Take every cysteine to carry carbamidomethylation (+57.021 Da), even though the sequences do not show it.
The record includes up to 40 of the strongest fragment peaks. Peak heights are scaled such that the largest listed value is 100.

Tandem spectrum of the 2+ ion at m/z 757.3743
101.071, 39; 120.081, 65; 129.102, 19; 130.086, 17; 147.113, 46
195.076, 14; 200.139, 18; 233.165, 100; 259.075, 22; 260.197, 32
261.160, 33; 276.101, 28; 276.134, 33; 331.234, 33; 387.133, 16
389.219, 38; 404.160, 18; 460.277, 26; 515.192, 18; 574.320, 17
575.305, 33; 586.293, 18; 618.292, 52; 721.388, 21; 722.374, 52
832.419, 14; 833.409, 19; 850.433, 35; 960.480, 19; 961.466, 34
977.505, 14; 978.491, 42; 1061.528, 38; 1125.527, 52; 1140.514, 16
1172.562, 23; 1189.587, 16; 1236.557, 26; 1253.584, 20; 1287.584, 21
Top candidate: LFQM(+15.99)QQFDQ(+0.98)ALK
How sure: secure, 99%
Not ruled out: none in contention
Calculated mass: 1512.7283 Da; Explained intensity: 80%; Precursor neutral mass: 1512.734 Da; Order not fixed by the main ion series: L1-F2
Interpreted peaks:
imm(Q) 101.071
imm(F) 120.081
y1-18 129.102
y1-17 130.086
y1 147.113
a2 233.165
y2 260.197
b2 261.160
int QM(+15.99) 276.101
int FQ 276.134
y3 331.234
b3 389.219
int QM(+15.99)Q 404.160
y4 460.277
y5 575.305
y10-18^2+ 618.292
y6 722.374
y7-18 832.419
y7-17 833.409
y7 850.433
y8-18 960.480
y8-17 961.466
y8 978.491
y9-64 1061.528
y9 1125.527
y10-64 1189.587
y10 1253.584

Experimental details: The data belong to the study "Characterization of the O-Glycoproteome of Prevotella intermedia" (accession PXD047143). In terms of species, the sample is from Prevotella intermedia ATCC 25611 = DSM 20706. Proteolytic enzyme: trypsin. Recorded on Orbitrap Fusion Lumos.